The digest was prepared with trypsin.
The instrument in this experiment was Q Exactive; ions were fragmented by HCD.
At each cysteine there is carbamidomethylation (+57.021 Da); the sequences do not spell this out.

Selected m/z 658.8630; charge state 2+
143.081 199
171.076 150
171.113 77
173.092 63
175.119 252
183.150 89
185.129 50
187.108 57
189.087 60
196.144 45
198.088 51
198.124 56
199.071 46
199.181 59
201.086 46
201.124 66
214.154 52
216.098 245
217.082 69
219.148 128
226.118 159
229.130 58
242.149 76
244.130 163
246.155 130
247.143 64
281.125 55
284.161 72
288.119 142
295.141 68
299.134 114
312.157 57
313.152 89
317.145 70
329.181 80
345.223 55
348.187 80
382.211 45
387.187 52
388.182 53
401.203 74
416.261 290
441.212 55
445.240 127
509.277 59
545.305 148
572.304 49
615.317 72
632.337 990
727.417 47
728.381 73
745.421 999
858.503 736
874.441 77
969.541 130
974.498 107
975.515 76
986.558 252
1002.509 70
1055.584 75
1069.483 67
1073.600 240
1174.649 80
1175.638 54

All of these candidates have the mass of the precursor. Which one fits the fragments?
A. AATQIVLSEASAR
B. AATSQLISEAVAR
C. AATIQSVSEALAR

AATSQLISEAVAR, labeled B.

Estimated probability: 99%
Interpreted peaks: y7 = 745.421, y6 = 632.337, y8 = 858.503, y4 = 416.261, y1 = 175.119, y9 = 986.558, int. SQ = 216.098, y10 = 1073.600, b2 = 143.081, b3 = 244.130, b3-H2O = 226.118, int. TS-H2O = 171.076, y5 = 545.305, int. SEA = 288.119, y2 = 246.155, y9-NH3 = 969.541, int. TSQ-H2O = 299.134, b4-H2O = 313.152, int. SQL = 329.181, y11 = 1174.649, int. AV = 171.113, int. QL = 242.149, y10-H2O = 1055.584, int. ISEA = 401.203, y6-NH3 = 615.317, int. TSQ = 317.145, int. SE = 217.082, int. IS = 201.124, int. AT = 173.092, int. TS = 189.087, y2-NH3 = 229.130, y3 = 345.223, b5-H2O = 441.212, int. ATSQ = 388.182, int. QL-CO = 214.154, int. SEAV = 387.187, int. SQ-H2O = 198.088, b6 = 572.304, y7-H2O = 727.417, int. SE-H2O = 199.071, int. EA = 201.086